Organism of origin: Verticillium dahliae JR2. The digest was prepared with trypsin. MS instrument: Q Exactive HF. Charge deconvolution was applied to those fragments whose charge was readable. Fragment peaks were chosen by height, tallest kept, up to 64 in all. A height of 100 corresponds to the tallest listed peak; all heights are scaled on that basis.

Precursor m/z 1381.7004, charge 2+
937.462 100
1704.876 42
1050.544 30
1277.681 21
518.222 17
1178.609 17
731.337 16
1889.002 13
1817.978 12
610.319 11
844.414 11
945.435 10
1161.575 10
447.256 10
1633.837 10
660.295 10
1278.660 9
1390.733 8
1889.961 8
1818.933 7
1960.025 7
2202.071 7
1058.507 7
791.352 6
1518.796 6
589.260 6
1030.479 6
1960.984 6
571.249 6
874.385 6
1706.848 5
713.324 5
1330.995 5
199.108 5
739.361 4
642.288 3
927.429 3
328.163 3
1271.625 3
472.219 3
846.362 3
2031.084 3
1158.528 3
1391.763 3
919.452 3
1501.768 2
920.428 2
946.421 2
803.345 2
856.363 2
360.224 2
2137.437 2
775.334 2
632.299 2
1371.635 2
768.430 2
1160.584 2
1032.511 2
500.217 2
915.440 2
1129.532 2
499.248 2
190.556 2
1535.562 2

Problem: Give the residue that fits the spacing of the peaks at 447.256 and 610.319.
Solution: Subtraction gives 163.063, which matches the residue mass of tyrosine (Y) (163.063).

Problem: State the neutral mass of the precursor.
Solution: It is 2761.386 Da, since (m/z − 1.00728) × 2 gives that value.

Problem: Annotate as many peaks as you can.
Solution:
y3: 360.22
y4: 447.26
y5: 610.32
y6: 739.36
y8: 937.46
y9: 1050.54
y10: 1178.61
y11: 1277.68
y12: 1390.73
y13: 1518.80
y14: 1633.84
y15: 1704.88
y16: 1817.98
y17: 1889.00
y18: 1960.03
y19: 2031.08
b8: 803.35
b9: 874.39
b10: 945.44
b11: 1058.51
b12: 1129.53
y8-18: 919.45
y8-17: 920.43
y10-18: 1160.58
y10-17: 1161.58
y13-17: 1501.77
y15-17^2+: 844.41
b10-18: 927.43
PT internal: 199.11
PTFGD internal: 518.22
PTFGDA internal: 589.26

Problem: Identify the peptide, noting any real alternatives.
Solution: DVPTFGDAAAIADQIVQLPTEYSNVK, probability 99%

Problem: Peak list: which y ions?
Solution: y3, y4, y5, y6, y8, y9, y10, y11, y12, y13, y14, y15, y16, y17, y18 and y19.

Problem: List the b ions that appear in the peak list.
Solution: b8, b9, b10, b11 and b12.

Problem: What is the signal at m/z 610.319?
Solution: It is y5 at m/z 610.319: the last 5 residues (YSNVK), charge 1+.

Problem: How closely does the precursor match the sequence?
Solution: m/z (calc) = 1381.6978; error = +1.9 ppm.